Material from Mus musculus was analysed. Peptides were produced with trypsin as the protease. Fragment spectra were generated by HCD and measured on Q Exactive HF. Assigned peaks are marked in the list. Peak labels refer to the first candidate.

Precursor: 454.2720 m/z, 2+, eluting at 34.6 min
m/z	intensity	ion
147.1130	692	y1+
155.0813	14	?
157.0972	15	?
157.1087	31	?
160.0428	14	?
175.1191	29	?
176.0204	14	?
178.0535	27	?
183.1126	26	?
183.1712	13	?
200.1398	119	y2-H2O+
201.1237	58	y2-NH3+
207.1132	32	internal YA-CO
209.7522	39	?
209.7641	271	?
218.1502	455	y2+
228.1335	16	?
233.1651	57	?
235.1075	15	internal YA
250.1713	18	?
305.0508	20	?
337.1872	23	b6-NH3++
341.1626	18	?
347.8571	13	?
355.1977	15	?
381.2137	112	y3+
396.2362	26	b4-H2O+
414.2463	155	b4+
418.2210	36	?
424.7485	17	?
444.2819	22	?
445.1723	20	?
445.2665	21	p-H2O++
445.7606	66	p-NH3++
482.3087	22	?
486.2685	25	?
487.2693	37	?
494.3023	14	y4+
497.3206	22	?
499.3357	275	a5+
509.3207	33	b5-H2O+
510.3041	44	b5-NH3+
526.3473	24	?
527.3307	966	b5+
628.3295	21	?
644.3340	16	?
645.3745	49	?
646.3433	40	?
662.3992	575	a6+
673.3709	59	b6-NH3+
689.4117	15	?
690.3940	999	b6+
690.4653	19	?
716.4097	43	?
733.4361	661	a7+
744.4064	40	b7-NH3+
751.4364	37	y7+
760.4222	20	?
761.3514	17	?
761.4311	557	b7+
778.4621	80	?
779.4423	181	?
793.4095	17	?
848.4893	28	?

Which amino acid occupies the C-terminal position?
It is lysine (K).

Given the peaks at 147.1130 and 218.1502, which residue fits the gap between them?
A difference of 71.0372 is observed; it matches alanine (A), residue mass 71.0371.

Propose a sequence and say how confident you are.
RGLSLYAK
Chance of being right: 0.99

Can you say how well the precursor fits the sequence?
By calculation the m/z is 454.2716, which means an error of +0.8 ppm.

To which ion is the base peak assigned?
The identity of the m/z 690.3940 peak is b6+: the first 6 residues (RGLSLY), charge 1+.

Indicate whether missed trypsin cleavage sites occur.
1, after R1.

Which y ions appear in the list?
y1, y2, y3, y4 and y7.